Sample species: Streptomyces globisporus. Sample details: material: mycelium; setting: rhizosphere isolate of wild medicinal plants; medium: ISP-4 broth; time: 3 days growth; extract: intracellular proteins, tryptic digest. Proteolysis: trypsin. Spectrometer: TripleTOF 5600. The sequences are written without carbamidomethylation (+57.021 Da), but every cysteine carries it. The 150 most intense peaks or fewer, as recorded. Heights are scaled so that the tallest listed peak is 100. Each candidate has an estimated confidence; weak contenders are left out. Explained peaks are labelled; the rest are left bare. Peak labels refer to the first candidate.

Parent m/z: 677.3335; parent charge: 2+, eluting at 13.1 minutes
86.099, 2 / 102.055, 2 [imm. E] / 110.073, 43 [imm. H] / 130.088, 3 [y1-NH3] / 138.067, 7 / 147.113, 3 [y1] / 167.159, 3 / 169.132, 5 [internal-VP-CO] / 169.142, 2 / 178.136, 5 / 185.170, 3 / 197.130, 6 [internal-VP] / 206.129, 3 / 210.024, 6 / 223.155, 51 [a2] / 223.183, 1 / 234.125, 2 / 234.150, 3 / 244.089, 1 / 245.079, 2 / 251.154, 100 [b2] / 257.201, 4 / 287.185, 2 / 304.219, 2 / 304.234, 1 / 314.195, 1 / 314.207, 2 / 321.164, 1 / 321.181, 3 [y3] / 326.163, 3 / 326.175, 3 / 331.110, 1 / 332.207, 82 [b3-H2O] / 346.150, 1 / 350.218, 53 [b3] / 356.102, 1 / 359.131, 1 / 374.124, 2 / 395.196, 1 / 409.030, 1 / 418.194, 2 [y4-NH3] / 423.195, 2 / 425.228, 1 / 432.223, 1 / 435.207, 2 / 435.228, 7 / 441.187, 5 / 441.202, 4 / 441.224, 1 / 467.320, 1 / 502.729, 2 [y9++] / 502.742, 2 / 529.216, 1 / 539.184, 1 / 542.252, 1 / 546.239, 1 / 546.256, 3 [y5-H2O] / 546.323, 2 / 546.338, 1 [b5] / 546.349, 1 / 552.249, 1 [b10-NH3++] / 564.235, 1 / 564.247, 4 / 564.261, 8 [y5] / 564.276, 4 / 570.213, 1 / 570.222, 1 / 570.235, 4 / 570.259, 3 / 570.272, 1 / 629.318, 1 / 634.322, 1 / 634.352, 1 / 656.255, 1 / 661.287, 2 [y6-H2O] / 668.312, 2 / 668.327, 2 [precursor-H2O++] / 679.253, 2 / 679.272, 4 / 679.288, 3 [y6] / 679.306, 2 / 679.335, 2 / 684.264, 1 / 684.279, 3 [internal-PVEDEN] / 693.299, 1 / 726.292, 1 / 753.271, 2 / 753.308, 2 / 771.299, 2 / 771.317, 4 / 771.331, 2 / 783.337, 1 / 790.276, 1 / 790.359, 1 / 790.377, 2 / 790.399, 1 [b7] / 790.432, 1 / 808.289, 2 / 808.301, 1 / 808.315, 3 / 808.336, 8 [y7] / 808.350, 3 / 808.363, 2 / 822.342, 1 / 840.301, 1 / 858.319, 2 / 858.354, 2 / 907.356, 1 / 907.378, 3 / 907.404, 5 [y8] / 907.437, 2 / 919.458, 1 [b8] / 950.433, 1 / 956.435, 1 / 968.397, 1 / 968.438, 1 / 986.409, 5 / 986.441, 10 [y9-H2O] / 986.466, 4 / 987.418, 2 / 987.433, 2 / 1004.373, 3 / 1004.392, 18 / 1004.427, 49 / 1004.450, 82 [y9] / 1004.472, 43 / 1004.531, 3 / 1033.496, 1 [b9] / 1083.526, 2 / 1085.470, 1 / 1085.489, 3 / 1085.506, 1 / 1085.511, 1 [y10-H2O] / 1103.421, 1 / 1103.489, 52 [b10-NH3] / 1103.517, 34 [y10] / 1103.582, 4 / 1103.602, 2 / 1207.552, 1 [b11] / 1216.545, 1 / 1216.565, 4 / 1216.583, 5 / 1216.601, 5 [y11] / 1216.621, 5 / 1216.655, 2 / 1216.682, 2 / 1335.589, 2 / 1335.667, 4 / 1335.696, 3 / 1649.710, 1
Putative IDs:
1) HLVPVEDENSSK - 0.99
PTMs: none | Calculated mass: 1352.6572 Da | Precursor mass error: -3.5 ppm | Intensity explained: 62% | Cleavages seen: 10 of 11 | Order not fixed by the main ion series: none